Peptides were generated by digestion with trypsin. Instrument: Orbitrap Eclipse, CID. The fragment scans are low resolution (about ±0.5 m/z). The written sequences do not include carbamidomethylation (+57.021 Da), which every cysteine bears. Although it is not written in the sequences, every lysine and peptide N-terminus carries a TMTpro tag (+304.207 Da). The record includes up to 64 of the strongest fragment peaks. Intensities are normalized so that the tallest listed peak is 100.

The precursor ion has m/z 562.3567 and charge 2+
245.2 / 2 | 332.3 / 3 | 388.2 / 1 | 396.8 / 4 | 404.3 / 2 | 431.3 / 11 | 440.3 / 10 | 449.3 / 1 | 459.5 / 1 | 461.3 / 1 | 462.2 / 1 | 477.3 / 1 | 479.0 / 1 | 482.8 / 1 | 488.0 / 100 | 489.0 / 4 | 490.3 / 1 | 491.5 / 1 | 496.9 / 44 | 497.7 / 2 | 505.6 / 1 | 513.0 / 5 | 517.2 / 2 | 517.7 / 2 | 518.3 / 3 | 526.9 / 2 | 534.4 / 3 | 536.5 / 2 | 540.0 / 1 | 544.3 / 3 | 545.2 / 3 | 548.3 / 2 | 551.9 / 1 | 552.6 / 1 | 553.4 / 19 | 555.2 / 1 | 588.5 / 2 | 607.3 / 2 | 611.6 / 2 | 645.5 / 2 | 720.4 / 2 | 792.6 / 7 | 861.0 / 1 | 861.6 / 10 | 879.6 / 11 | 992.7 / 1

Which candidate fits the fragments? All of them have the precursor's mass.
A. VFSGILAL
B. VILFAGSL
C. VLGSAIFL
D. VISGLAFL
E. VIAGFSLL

Selected: E, VIAGFSLL. Counting the matched b and y ions gives 3 for A, 5 for B, 5 for C, 5 for D and 13 for E.

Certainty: 0.99
Fragment annotation: 332.3 (y3); 536.5 (y5); 607.3 (y6); 720.4 (y7); 404.3 (b1); 588.5 (b3); 792.6 (b5); 879.6 (b6); 518.3 (y5-H2O); 861.6 (b6-H2O); 553.4 (prec-H2O++)